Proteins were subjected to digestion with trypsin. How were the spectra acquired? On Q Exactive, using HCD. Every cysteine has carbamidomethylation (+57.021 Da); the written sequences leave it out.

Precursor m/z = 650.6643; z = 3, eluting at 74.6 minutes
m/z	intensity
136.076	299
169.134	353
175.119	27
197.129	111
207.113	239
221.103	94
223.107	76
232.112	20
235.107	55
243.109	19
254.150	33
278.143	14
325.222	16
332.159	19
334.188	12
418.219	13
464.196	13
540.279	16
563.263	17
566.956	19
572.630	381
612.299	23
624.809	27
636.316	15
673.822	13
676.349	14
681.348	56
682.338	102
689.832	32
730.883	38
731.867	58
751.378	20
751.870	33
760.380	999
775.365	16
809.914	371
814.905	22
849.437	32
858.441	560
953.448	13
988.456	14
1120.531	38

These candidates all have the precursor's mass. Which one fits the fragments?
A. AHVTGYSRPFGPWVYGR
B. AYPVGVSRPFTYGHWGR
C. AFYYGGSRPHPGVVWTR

B. Number of matched b and y ions: 1 for A, 13 for B and 1 for C.

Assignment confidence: 99%
Ions assigned:
ion	m/z
imm. Y	136.076
internal-PV-CO	169.134
y1	175.119
internal-PV	197.129
a2	207.113
b2	235.107
internal-PVG	254.150
y4++	278.143
b3	332.159
y3	418.219
y14+++	540.279
y15+++	572.630
y5	612.299
y11-NH3++	673.822
y11++	682.338
y12++	731.867
y13-H2O++	751.378
y13-NH3++	751.870
y13++	760.380
y6	775.365
y14++	809.914
y15-H2O++	849.437
y15++	858.441
y9	1120.531